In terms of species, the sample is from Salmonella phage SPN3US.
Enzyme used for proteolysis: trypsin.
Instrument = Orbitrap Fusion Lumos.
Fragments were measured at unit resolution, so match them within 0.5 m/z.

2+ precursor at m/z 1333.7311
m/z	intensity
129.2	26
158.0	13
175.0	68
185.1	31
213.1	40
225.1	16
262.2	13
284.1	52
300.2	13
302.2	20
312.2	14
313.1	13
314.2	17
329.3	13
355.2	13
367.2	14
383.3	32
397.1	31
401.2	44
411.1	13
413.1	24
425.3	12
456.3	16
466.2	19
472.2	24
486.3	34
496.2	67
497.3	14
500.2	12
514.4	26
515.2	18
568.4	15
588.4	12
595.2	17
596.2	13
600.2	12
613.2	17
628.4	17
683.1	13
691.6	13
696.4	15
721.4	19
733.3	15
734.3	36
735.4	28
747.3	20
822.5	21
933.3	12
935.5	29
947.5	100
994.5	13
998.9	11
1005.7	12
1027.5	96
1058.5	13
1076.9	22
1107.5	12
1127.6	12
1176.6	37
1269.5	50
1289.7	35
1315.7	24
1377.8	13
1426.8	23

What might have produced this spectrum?
VIAETVPSQTTLHLTQPEAVTFKR
Chance of being right: 0.99

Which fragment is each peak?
{"y1-NH3": 158.0, "y1": 175.0, "a2": 185.1, "b2": 213.1, "b3": 284.1, "b4": 413.1, "a5": 486.3, "b5-H2O": 496.2, "b5-H2O iso1": 497.3, "b5": 514.4, "b6": 613.2, "y6": 721.4, "y16++": 935.5, "y8": 947.5, "y18++": 1027.5, "y9-NH3 or b20++": 1058.5, "b11": 1127.6, "y10": 1176.6, "y11": 1289.7, "b13": 1377.8, "y12": 1426.8}

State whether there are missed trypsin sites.
1, located after K23.

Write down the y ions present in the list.
y1, y6, y8, y10, y11, y12, y16 and y18.

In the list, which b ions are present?
b2, b3, b4, b5, b6, b11 and b13.

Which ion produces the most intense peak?
The m/z 947.5 peak is y8, meaning the last 8 residues (PEAVTFKR), charge 1+.